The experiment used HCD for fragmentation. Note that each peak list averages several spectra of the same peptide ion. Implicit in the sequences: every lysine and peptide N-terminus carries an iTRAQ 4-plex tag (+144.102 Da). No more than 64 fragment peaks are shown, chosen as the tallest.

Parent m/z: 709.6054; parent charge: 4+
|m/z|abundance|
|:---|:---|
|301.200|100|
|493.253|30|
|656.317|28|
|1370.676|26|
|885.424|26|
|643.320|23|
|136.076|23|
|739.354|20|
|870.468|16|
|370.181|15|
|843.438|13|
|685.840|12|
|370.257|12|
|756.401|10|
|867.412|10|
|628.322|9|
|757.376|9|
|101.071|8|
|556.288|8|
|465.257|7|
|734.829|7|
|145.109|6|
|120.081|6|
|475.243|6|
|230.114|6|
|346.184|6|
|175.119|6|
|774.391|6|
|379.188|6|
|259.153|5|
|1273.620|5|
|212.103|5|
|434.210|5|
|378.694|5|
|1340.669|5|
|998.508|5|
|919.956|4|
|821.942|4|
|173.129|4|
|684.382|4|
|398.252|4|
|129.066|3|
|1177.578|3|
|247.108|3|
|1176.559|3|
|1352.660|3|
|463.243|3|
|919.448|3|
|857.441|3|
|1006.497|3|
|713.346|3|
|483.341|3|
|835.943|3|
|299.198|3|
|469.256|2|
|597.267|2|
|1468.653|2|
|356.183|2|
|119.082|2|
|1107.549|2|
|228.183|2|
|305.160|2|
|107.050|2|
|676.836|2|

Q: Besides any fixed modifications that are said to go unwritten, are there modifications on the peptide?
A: Yes, it carries phosphorylation on S12.

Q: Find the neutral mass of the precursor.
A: M = (m/z − 1.00728) × 4 = 2834.392 Da.

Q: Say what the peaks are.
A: 493.25 is b3+; 656.32 is b4+; 1370.68 is y12-H3PO4+; 885.42 is b6+; 643.32 is y5+; 136.08 is imm(Y); 739.35 is b5-H2O+; 870.47 is y14-H3PO4++; 843.44 is y7+; 685.84 is y12-H3PO4++; 370.26 is int(PK); 756.40 is y6+; 867.41 is b6-H2O+; 628.32 is a4+; 101.07 is imm(Q); 556.29 is y4+; 465.26 is a3+; 734.83 is y12++; 145.11 is cleaved tag; 120.08 is imm(F); 475.24 is b3-H2O+; 230.11 is int(TQ); 346.18 is b2+; 175.12 is y1+; 259.15 is b1+; 1273.62 is y11-H3PO4+; 212.10 is int(TQ-H2O); 998.51 is b7+; 919.96 is y14++ M+1; 821.94 is y13-H3PO4++; 684.38 is b9++; 1177.58 is y10-H3PO4+ M+1; 1176.56 is y10-H3PO4+; 919.45 is y14++; 1006.50 is y8+; 483.34 is int(LPK); 469.26 is y3+; 1468.65 is y12+; 1107.55 is y9+; 305.16 is y2-NH3+

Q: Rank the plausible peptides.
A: NSFYTQLPKPPS[+79.9663]TYSLSSFFR (high, 95%); else NSFYTQLPKPPST[+79.9663]YSLSSFFR (very low, 5%)
These differ only in where the modification sits.